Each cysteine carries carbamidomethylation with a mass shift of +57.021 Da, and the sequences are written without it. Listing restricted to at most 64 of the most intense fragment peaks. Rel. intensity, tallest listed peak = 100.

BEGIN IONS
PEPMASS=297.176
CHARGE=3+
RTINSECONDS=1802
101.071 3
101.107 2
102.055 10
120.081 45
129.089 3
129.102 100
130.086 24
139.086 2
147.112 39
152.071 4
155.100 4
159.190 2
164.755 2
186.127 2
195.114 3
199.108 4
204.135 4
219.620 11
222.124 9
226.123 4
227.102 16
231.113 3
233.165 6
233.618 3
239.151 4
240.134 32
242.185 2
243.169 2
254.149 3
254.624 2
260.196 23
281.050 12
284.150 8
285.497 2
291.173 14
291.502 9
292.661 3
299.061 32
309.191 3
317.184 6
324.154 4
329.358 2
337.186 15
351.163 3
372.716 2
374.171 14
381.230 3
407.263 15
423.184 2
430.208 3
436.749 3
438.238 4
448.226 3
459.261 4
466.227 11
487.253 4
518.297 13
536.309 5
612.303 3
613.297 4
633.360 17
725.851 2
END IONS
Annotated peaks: y1-H2O+ at 129.102 | b2-H2O++ at 120.081 | y1+ at 147.112 | b2-NH3+ at 240.134 | y1-NH3+ at 130.086 | y2+ at 260.196 | y5+ at 633.360 | PE internal at 227.102 | b3-NH3+ at 337.186 | y3+ at 407.263 | precursor-H2O+++ at 291.173 | PEF internal at 374.171 | y4-H2O+ at 518.297 | b4-NH3+ at 466.227 | immonium E at 102.055 | precursor-NH3+++ at 291.502 | y5++ at 317.184 | y4+ at 536.309 | PE-CO internal at 199.108 | PEFL internal at 487.253 | b5-NH3+ at 613.297 | y3++ at 204.135 | b2-H2O+ at 239.151 | b4-NH3++ at 233.618 | a1+ at 101.071 | y6++ at 381.230 | y2-H2O+ at 242.185 | y6-NH3++ at 372.716 | y2-NH3+ at 243.169 | immonium K at 101.107
Sequence: QKPEFLK
Posterior probability: 99%
Other contenders: none
Chemical formula: C42H68N10O11
Intensity explained: 74%
Backbone bonds with an ion: 6 of 6
Precursor neutral mass: 888.506 Da

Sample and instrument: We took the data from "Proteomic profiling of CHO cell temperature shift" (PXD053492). The sample was taken from Cricetulus griseus. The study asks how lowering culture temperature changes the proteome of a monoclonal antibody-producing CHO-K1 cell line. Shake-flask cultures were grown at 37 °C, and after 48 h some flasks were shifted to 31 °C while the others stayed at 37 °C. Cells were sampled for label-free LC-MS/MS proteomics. Experimental condition: strain: CHO-K1 (monoclonal antibody producing); material: cells; medium: SFM-II; treatment: 37 °C (no shift). Enzyme used for proteolysis: trypsin. Run on Orbitrap Eclipse, fragmented with HCD.